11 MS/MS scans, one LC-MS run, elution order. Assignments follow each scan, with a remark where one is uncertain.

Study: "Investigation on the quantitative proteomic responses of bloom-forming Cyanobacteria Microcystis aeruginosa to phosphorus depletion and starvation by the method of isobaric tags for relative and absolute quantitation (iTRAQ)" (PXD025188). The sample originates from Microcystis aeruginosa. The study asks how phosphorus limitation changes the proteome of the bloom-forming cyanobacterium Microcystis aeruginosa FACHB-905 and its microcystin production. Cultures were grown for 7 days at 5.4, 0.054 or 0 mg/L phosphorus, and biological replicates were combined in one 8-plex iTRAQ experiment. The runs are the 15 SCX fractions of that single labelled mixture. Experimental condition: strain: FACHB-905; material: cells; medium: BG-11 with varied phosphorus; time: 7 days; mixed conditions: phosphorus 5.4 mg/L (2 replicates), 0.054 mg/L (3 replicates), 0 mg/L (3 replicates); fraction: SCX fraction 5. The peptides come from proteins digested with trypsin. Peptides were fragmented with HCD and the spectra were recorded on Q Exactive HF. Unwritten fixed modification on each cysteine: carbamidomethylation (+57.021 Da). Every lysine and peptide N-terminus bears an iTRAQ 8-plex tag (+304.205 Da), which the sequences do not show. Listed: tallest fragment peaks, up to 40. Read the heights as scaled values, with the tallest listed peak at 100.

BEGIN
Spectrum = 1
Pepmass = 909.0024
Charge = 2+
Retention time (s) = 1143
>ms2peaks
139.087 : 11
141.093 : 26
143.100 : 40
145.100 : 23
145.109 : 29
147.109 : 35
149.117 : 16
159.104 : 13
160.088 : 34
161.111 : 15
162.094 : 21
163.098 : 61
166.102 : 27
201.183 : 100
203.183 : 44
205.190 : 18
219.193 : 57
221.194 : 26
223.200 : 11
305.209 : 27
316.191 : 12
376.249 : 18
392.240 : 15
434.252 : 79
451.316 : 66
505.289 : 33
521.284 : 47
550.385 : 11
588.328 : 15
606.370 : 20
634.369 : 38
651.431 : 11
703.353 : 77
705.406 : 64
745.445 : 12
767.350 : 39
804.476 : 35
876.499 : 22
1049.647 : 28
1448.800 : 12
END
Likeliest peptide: EAM[Oxidation]DPVTTTVK picked at isotope +1
Confidence in the match: 0.99
Cleavages seen: 6 of 10
Protein: Hydrophobic amino acid uptake ABC-transporter (MAE_28730, B0JJQ3)
Protein's organism: Microcystis aeruginosa
Residues whose order the peaks leave open: M3-D4, P5-T8
Annotation: 305.209 [cleaved tag], 434.252 [b1], 451.316 [y1], 505.289 [b2], 550.385 [y2], 588.328 [b3-CH4SO], 651.431 [y3], 703.353 [b4-CH4SO], 767.350 [b4], 876.499 [precursor-CH4SO 2+], 1049.647 [y7]

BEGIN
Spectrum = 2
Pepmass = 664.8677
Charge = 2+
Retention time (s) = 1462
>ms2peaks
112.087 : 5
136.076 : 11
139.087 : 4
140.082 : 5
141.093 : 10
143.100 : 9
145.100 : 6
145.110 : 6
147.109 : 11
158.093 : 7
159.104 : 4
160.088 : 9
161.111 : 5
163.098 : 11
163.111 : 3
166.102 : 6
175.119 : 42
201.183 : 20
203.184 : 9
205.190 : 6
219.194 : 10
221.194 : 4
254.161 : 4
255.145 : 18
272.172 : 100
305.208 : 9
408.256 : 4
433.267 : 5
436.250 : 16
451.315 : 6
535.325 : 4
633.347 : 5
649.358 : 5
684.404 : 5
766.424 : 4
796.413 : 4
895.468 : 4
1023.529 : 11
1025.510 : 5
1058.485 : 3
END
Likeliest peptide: QEAYFIPR picked at isotope +1
Confidence in the match: 0.99
Cleavages seen: 6 of 7
Protein: Probable oxidoreductase (MAE_08790, B0JQP2)
Protein's organism: Microcystis aeruginosa
Residues whose order the peaks leave open: F5-I6
Annotation: 112.087 [immonium R-NH3], 136.076 [immonium Y], 158.093 [y1-NH3], 175.119 [y1], 254.161 [y2-H2O], 255.145 [y2-NH3], 272.172 [y2], 433.267 [b1], 633.347 [b3], 766.424 [y6], 796.413 [b4], 895.468 [y7]

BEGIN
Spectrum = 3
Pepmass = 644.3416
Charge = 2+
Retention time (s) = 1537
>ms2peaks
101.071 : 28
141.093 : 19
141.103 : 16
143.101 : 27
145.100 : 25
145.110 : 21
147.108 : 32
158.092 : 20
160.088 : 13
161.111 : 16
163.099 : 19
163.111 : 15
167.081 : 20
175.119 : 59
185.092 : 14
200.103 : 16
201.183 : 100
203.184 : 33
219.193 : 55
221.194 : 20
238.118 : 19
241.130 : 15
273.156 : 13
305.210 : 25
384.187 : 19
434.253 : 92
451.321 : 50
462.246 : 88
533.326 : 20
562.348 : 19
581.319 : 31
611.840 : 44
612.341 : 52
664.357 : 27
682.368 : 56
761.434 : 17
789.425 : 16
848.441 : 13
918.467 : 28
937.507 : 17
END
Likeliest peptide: EVLDGFM[Oxidation]R picked at isotope +1
Confidence in the match: 0.99
Cleavages seen: 4 of 7
Protein: Geranylgeranyl reductase (chlP, B0JWT7)
Protein's organism: Microcystis aeruginosa
Residues whose order the peaks leave open: L3-D4, G5-M7
Annotation: 158.092 [y1-NH3], 175.119 [y1], 434.253 [b1], 462.246 [y4-CH4SO], 533.326 [b2], 611.840 [precursor-CH4SO 2+], 612.341 [precursor-CH4SO 2+ 13C], 761.434 [b4], 789.425 [y7-CH4SO]

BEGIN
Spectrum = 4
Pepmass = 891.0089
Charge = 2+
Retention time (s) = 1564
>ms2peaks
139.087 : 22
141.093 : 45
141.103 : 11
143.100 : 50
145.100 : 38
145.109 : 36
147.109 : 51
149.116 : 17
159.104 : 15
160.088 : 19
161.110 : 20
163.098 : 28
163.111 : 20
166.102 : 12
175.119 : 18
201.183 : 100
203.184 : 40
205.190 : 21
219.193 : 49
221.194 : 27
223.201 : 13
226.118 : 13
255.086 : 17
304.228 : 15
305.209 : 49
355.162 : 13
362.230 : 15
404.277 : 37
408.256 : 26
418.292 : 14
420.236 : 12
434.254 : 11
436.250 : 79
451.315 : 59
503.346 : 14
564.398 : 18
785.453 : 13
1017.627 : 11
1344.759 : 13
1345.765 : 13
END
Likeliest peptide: MPETPQEVLK picked at isotope +1
Confidence in the match: 0.65
Annotation: 305.209 [cleaved tag], 408.256 [a1], 436.250 [b1], 451.315 [y1], 564.398 [y2], 1017.627 [y6], 1344.759 [y9], 1345.765 [y9 13C]

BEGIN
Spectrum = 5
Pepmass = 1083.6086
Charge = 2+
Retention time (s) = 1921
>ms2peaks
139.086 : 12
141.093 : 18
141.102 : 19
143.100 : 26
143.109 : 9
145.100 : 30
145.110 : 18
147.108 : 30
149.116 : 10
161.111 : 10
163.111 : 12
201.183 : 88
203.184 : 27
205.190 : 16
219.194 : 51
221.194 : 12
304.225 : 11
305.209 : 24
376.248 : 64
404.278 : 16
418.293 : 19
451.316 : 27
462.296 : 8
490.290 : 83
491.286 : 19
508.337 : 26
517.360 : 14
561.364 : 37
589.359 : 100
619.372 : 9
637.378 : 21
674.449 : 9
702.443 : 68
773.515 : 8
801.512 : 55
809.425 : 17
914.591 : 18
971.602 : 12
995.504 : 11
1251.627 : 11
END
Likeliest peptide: ANVIVIGAQWGDEGK picked at isotope +1
Confidence in the match: 0.99
Cleavages seen: 11 of 14
Protein: Adenylosuccinate synthetase (purA, B0JXF6)
Protein's organism: Microcystis aeruginosa
Residues whose order the peaks leave open: G7-Q9, G11-D12
Annotation: 305.209 [cleaved tag], 376.248 [b1], 451.316 [y1], 462.296 [a2], 490.290 [b2], 508.337 [y2], 561.364 [a3], 589.359 [b3], 619.372 [y3-H2O], 637.378 [y3], 674.449 [a4], 702.443 [b4], 773.515 [a5], 801.512 [b5], 809.425 [y5], 914.591 [b6], 995.504 [y6], 1251.627 [y9]

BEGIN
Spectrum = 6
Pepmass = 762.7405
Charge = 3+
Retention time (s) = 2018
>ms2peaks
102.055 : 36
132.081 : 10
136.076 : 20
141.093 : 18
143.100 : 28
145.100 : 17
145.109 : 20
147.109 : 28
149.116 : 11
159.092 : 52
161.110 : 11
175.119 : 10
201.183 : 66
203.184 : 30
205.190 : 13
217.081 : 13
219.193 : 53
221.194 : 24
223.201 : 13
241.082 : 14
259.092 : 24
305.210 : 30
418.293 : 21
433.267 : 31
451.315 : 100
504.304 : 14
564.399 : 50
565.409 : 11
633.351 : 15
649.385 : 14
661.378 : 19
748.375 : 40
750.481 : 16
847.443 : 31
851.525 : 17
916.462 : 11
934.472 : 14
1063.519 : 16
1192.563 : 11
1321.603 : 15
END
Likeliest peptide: QAEDVSEEEITWLK picked at isotope +1
Confidence in the match: 0.99
Cleavages seen: 13 of 13
Protein: Signal recognition particle receptor FtsY (ftsY, B0JNC6)
Protein's organism: Microcystis aeruginosa
Residues whose order the peaks leave open: none
Annotation: 102.055 [immonium E], 159.092 [immonium W], 217.081 [int(SE)], 241.082 [int(EE-H2O)], 259.092 [int(EE)], 305.210 [cleaved tag], 433.267 [b1], 451.315 [y1], 504.304 [b2], 564.399 [y2], 633.351 [b3], 748.375 [b4], 750.481 [y3], 847.443 [b5], 851.525 [y4], 916.462 [b6-H2O], 934.472 [b6], 1063.519 [b7], 1192.563 [b8], 1321.603 [b9]

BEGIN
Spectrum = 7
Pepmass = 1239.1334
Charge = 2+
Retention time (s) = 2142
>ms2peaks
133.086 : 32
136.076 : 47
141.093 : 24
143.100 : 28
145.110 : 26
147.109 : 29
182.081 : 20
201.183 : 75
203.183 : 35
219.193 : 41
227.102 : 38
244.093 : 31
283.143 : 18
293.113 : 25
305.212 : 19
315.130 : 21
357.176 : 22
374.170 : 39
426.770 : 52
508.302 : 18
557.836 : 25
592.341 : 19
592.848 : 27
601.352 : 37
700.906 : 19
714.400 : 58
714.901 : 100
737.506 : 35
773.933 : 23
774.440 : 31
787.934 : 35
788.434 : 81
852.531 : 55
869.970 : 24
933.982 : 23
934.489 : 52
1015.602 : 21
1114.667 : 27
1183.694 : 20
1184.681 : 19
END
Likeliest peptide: KDYVSPEFYELQDAY picked at isotope +2
Confidence in the match: 0.98
Cleavages seen: 8 of 14
Protein: NAD(P)H-quinone oxidoreductase subunit J (ndhJ, B0JSV6)
Protein's organism: Microcystis aeruginosa
Residues whose order the peaks leave open: S5-E7, Y9-E10, L11-A14
Annotation: 136.076 [immonium Y], 182.081 [y1], 305.212 [cleaved tag], 315.130 [int(QDA)], 357.176 [int(LQD)], 374.170 [int(PEF)], 714.400 [b7 2+], 714.901 [b7 2+ 13C], 737.506 [b1], 787.934 [b8 2+], 788.434 [b8 2+ 13C], 852.531 [b2], 933.982 [b10 2+], 934.489 [b10 2+ 13C], 1015.602 [b3], 1114.667 [b4], 1183.694 [b5-H2O], 1184.681 [b5-NH3]

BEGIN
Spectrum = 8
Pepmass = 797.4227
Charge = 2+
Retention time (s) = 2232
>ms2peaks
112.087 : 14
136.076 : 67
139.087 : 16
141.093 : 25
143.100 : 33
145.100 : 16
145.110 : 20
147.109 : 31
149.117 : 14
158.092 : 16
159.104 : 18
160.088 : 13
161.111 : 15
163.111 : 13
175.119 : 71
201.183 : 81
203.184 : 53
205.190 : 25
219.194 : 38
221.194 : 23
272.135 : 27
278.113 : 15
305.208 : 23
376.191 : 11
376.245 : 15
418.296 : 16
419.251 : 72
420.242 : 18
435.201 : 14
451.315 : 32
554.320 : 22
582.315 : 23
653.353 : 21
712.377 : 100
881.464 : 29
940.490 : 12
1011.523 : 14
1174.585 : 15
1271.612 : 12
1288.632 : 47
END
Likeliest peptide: NYALDFLYNR picked at isotope +1
Confidence in the match: 0.99
Cleavages seen: 5 of 9
Protein: Bicarbonate transport system ATP-binding protein (MAE_20020, B0JXJ7)
Protein's organism: Microcystis aeruginosa
Residues whose order the peaks leave open: L4-D5, F6-N9
Annotation: 112.087 [immonium R-NH3], 136.076 [immonium Y], 158.092 [y1-NH3], 175.119 [y1], 272.135 [y2-NH3], 278.113 [int(YN)], 419.251 [b1], 435.201 [y3-NH3], 554.320 [a2], 582.315 [b2], 653.353 [b3], 712.377 [y5], 881.464 [b5], 940.490 [y7], 1011.523 [y8], 1174.585 [y9]

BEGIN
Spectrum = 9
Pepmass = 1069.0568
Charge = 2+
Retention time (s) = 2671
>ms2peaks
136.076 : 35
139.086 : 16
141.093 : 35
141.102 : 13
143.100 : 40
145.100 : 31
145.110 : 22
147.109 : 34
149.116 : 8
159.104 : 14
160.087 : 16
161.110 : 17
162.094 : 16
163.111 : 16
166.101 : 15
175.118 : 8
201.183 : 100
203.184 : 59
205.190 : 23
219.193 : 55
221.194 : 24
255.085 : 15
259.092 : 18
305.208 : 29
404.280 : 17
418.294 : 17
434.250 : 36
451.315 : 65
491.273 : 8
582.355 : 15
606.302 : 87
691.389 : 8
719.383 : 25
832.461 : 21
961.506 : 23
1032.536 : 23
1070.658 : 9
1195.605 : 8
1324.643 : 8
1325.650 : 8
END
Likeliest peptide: EGDIIEAYEMVMK picked at isotope +1
Confidence in the match: 0.99
Cleavages seen: 11 of 12
Protein: Translation initiation factor IF-2 (infB, B0JU67)
Protein's organism: Microcystis aeruginosa
Residues whose order the peaks leave open: M10-V11
Annotation: 136.076 [immonium Y], 305.208 [cleaved tag], 434.250 [b1], 451.315 [y1], 491.273 [b2], 582.355 [y2], 606.302 [b3], 691.389 [a4], 719.383 [b4], 832.461 [b5], 961.506 [b6], 1032.536 [b7], 1195.605 [b8], 1324.643 [b9], 1325.650 [b9 13C]

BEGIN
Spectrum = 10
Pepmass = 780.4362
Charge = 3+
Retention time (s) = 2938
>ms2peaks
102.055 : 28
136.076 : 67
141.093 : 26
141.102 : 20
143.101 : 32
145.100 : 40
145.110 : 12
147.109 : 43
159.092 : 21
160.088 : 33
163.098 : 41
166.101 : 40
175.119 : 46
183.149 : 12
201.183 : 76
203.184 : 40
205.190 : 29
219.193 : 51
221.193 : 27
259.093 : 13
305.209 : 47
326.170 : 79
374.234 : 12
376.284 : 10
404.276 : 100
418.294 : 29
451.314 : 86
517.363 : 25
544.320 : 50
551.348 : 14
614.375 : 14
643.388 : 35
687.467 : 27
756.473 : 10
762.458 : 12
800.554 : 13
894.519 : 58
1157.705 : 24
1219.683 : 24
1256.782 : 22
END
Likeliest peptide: VFLTEPIDYAELVGAIQR picked at isotope +1
Confidence in the match: 0.90
Cleavages seen: 8 of 17
Protein: UDP-N-acetylglucosamine 2-epimerase (non-hydrolyzing) (MAE_05870, B0JP98)
Protein's organism: Microcystis aeruginosa
Residues whose order the peaks leave open: L3-E5, P6-D8, Y9-E11, G14-Q17
Annotation: 102.055 [immonium E], 136.076 [immonium Y], 175.119 [y1], 326.170 [int(PID)], 376.284 [a1], 404.276 [b1], 544.320 [y5], 551.348 [b2], 643.388 [y6], 756.473 [y7], 894.519 [b5], 1219.683 [b8]

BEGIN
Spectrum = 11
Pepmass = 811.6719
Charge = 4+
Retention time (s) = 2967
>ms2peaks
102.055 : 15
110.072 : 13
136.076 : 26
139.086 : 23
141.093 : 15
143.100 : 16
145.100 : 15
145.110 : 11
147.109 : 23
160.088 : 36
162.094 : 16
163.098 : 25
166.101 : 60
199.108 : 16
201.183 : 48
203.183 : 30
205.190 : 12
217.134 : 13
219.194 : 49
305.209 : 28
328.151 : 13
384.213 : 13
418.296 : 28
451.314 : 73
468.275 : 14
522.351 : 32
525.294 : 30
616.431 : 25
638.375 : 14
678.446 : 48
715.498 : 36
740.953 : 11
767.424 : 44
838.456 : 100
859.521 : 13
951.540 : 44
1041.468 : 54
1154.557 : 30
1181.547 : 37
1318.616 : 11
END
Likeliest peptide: YGIEAILPETIELIHGPGCPVCVM[Oxidation]PR picked at isotope +2
Confidence in the match: 0.60
Annotation: 102.055 [immonium E], 110.072 [immonium H], 136.076 [immonium Y], 305.209 [cleaved tag], 328.151 [int(PET)], 468.275 [b1], 525.294 [b2], 638.375 [b3], 767.424 [b4], 838.456 [b5], 951.540 [b6], 1181.547 [y11-CH4SO]